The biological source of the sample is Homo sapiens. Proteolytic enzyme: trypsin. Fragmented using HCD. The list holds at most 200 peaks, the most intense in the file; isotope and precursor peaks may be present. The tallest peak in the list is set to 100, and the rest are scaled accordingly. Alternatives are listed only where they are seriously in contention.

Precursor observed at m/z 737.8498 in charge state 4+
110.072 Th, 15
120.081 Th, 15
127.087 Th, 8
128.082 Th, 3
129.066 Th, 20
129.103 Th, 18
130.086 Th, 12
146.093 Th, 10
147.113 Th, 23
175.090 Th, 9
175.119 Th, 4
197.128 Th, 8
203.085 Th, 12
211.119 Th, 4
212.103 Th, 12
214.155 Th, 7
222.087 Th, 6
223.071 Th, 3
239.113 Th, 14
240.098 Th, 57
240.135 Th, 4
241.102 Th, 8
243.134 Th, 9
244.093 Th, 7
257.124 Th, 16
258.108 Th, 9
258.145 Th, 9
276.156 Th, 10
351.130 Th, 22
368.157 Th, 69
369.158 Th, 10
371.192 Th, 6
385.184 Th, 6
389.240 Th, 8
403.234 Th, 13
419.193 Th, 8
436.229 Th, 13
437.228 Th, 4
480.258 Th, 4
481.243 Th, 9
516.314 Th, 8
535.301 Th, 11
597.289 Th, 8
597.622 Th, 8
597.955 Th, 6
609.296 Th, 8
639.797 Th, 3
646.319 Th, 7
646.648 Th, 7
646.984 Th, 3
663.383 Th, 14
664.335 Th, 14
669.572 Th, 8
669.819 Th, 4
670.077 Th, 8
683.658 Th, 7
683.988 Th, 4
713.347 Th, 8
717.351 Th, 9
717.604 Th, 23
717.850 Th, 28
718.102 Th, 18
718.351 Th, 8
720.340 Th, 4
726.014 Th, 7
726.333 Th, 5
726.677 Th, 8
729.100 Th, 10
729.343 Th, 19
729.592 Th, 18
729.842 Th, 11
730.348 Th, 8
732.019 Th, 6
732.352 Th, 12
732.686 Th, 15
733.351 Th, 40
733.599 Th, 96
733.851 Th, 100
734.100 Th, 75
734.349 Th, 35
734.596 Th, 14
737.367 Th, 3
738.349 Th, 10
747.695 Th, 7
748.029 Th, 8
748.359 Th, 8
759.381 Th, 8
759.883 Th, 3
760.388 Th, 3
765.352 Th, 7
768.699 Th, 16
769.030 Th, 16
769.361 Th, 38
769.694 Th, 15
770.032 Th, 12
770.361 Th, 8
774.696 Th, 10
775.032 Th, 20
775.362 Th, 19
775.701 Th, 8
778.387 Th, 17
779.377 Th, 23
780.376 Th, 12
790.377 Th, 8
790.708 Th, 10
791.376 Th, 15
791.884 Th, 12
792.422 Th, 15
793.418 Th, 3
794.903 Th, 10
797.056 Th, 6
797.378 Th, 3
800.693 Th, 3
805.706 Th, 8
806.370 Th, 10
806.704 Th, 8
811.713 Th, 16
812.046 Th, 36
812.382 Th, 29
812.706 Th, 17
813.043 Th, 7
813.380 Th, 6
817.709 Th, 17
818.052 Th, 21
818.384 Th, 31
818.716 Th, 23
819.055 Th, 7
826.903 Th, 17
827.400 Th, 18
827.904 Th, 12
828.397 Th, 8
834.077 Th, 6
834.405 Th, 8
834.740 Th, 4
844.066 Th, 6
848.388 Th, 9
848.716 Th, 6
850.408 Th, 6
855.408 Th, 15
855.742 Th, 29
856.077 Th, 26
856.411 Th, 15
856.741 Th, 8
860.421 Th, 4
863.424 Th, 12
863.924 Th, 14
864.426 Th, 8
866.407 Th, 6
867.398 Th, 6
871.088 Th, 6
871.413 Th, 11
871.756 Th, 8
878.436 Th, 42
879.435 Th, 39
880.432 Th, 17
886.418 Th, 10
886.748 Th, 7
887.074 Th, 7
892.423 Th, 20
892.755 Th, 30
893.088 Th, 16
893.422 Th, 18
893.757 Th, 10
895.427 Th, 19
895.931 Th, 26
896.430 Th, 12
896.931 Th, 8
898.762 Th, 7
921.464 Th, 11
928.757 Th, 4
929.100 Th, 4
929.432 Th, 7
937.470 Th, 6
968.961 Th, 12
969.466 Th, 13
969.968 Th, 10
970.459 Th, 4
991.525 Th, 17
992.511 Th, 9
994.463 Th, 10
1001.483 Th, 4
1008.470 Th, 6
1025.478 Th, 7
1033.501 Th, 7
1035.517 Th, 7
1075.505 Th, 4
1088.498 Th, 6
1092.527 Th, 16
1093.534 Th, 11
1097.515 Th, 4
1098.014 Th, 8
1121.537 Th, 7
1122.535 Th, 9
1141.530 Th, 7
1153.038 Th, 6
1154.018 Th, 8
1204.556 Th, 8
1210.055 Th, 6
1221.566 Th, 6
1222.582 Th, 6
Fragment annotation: 147.11 = y(1), 276.16 = y(2), 389.24 = y(3), 717.85 = y(11)^2, 791.38 = y(12)^2, 826.90 = y(13)^2, 895.43 = y(14)^2, 597.29 = y(14)^3, 968.96 = y(15)^2, 646.32 = y(15)^3, 1097.52 = y(17)^2, 732.02 = y(17)^3, 774.70 = y(18)^3, 817.71 = y(19)^3, 855.41 = y(20)^3, 257.12 = b(2), 385.18 = b(3), 129.10 = y(1)-18, 130.09 = y(1)-17, 258.15 = y(2)-18, 759.38 = y(12)-64^2, 794.90 = y(13)-64^2, 886.42 = y(14)-18^2, 1088.50 = y(17)-18^2, 1153.04 = y(18)-17^2, 239.11 = b(2)-18, 240.10 = b(2)-17, 368.16 = b(3)-17, 480.26 = b(4)-18, 481.24 = b(4)-17, 609.30 = b(5)-18, 866.41 = b(7)-18, 867.40 = b(7)-17, 994.46 = b(8)-18, 1141.53 = b(9)-18, 639.80 = b(10)-18^2, 733.35 = prec-18^4, 733.60 = prec-17^4, 371.19 = int(QLE), 110.07 = Imm-H, 120.08 = Imm-F, 241.10 = b(2)-17 M+1, 369.16 = b(3)-17 M+1, 597.62 = y(14)^3 M+1, 597.96 = y(14)^3 M+2, 646.65 = y(15)^3 M+1, 646.98 = y(15)^3 M+2, 718.35 = y(11)^2 M+1, 732.35 = y(17)^3 M+1, 732.69 = y(17)^3 M+2, 733.85 = prec-17^4 M+1, 734.10 = prec-17^4 M+2, 734.35 = prec-17^4 M+3, 759.88 = y(12)-64^2 M+1, 760.39 = y(12)-64^2 M+2, 775.03 = y(18)^3 M+1, 775.36 = y(18)^3 M+2, 775.70 = y(18)^3 M+3, 791.88 = y(12)^2 M+1, 827.40 = y(13)^2 M+1, 827.90 = y(13)^2 M+2, 855.74 = y(20)^3 M+1, 856.08 = y(20)^3 M+2, 856.41 = y(20)^3 M+3, 895.93 = y(14)^2 M+1, 896.43 = y(14)^2 M+2, 896.93 = y(14)^2 M+3, 969.47 = y(15)^2 M+1, 969.97 = y(15)^2 M+2, 1098.01 = y(17)^2 M+1
Call: QQQLEQEQFHAFEEM[Oxidation]IRNQELEK (confidence 99%)
PTMs: oxidation on M15
Molecular formula: C126H194N36O44S
Theoretical neutral mass: 2947.3770 Da
Error: -2.4 ppm
Protein's organism: Homo sapiens